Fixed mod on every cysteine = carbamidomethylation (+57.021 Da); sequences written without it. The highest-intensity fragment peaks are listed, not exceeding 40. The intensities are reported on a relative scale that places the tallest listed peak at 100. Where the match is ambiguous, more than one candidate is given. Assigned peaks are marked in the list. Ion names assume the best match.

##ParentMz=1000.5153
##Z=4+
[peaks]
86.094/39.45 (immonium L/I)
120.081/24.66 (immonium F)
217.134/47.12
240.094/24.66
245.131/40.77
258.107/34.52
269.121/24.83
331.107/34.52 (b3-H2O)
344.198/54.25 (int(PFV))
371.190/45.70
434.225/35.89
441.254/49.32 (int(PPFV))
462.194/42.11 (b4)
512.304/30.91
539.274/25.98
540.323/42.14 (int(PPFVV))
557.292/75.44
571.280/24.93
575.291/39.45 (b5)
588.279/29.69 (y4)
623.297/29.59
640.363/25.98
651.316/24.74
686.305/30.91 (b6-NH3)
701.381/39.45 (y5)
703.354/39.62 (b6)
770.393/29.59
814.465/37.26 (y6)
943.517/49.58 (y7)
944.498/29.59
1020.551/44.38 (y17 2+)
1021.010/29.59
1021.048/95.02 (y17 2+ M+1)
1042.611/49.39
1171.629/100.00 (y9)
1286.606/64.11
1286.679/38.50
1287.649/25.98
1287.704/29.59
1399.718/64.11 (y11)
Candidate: STCLLQPTSSALVNATEWPPFVVTLDEVELIHFER
Certainty: 0.90
Modified residues: only the fixed ones; Chemical formula: C181H280N44O56S; Mass error: +4.6 ppm; Share of listed intensity explained: 52%; Backbone bonds with an ion: 10 of 34; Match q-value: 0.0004; Source protein: FACT complex subunit SPT16 (SUPT16H, Q9Y5B9); Organism: Homo sapiens

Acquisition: Species: Homo sapiens. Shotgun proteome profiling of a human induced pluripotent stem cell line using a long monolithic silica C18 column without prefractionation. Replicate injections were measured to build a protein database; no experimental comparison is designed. Conditions of this sample: material: induced pluripotent stem cells; strain: 32R1-P32. The protein sample was treated with trypsin for digestion. Recorded on TripleTOF 5600.